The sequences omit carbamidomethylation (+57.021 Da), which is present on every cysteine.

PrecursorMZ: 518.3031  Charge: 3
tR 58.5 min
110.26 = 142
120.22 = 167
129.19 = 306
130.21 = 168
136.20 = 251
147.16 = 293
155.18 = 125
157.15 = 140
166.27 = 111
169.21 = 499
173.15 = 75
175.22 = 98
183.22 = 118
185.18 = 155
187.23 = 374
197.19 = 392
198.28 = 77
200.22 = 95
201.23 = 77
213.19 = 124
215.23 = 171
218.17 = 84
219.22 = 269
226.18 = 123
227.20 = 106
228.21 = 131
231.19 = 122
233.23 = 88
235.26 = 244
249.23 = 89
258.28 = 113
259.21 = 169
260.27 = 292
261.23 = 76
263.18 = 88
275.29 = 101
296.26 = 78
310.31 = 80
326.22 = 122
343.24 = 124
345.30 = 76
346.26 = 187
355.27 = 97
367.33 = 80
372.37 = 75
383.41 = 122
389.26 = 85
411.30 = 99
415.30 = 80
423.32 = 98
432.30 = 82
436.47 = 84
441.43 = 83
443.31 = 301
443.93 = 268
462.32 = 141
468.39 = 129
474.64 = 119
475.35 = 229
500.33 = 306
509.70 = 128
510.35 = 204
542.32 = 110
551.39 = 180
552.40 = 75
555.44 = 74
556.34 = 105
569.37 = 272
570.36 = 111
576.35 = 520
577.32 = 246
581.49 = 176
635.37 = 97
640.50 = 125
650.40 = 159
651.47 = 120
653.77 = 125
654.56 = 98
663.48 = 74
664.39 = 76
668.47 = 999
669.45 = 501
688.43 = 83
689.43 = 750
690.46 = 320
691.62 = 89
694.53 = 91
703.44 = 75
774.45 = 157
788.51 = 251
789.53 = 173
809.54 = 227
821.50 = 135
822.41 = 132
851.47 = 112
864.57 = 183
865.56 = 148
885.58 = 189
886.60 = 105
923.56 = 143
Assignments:
147.16: y1 +K
275.29: y2 +Q
346.26: y3 +A
475.35: y4 +E
576.35: y5 +T
689.43: y6 +I
345.30: y6^2
788.51: y7 +V
885.58: y8 +P
443.31: y8^2
664.39: y12^2
226.18: b2 +KP
355.27: b3 +E
468.39: b4 +I
569.37: b5 +T
668.47: b6 +V
383.41: b7^2 +P
864.57: b8 +V
129.19: y1-18
551.39: b5-18
650.40: b6-18
570.36: b5 isotope
577.32: y5 isotope
669.45: b6 isotope
690.46: y6 isotope
886.60: y8 isotope
Candidate: KPEITVPVITEAQK (prob. 99%)
Precursor mass error: +0.2 ppm; Cleavages seen: 12 of 13; Residues the ladder does not order: K1-P2

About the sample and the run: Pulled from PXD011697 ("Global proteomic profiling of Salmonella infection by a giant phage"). Material from Salmonella phage SPN3US was analysed. Sample conditions: material: cells; medium: M9CA medium with glucose. The protein sample was treated with trypsin for digestion. Analysis was carried out on Orbitrap Fusion Lumos. MS2 resolution: low (0.5 m/z tolerance).